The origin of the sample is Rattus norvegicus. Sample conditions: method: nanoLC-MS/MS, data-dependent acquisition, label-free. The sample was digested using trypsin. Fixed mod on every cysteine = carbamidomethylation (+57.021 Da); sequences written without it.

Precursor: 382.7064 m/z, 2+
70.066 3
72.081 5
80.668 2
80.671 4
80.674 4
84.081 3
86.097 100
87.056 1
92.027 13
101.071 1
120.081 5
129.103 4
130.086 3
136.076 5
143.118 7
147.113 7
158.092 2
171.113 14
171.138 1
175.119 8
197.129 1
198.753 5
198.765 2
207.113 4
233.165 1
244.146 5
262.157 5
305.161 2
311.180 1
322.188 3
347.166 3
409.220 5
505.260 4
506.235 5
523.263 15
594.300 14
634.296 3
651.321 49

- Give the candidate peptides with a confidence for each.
  LGANSFR
Certainty: 99%

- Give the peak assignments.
  imm L/I at 86.10, imm N at 87.06, imm F at 120.08, a2 at 143.12, y1-NH3 at 158.09, b2 at 171.11, y1 at 175.12, y2-NH3 at 305.16, y2 at 322.19, y3 at 409.22, y4-NH3 at 506.24, y4 at 523.26, y5 at 594.30, y6-NH3 at 634.30, y6 at 651.32

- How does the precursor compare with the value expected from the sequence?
  theoretical_mz=382.7061; error=+0.7 ppm.